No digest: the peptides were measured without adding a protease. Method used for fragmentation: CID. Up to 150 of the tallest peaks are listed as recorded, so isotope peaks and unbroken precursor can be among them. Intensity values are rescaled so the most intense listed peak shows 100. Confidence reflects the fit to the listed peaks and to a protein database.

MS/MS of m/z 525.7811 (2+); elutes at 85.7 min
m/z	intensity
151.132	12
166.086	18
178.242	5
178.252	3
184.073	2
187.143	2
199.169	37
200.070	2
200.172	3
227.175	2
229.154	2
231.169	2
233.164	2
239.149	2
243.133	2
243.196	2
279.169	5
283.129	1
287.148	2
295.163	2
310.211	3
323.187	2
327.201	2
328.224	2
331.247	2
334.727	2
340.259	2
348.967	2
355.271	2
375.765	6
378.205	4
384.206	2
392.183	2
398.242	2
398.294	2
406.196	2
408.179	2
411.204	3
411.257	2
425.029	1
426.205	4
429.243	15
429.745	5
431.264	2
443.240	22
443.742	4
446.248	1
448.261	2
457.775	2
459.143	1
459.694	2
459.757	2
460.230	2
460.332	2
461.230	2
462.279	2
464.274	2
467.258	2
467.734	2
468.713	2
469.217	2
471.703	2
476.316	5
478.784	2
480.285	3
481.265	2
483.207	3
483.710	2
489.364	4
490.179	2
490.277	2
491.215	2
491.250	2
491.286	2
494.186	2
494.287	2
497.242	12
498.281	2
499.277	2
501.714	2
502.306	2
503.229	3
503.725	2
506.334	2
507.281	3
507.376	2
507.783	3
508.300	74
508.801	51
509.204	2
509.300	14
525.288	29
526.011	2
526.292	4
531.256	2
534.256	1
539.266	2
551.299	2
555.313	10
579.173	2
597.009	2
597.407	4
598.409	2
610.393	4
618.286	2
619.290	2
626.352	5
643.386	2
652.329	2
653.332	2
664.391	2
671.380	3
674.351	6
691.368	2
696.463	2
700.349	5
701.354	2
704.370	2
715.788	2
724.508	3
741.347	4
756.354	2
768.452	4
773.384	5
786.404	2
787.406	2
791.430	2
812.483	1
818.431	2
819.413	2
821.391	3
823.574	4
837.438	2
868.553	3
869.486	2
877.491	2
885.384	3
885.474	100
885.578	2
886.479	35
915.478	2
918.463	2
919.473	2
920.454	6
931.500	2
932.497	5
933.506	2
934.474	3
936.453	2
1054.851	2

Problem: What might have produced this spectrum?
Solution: IPVTIM[Oxidation]DVF
Confidence: strong, 90%

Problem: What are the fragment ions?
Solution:
166.086  y1
310.211  b3
411.257  b4
506.334  b5-H2O
509.204  y4-H2O
643.386  a6
671.380  b6
741.347  y6
786.404  b7
787.406  b7 iso1
885.474  b8
886.479  b8 iso1

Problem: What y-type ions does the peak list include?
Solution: y1 and y6.

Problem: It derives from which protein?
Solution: Maspardin (SPG21, Q9NZD8), residues 217 to 225.

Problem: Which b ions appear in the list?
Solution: b3, b4, b6, b7 and b8.

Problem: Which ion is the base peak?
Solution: Peak m/z 885.474 -> b8: the first 8 residues (IPVTIMDV), charge 1+.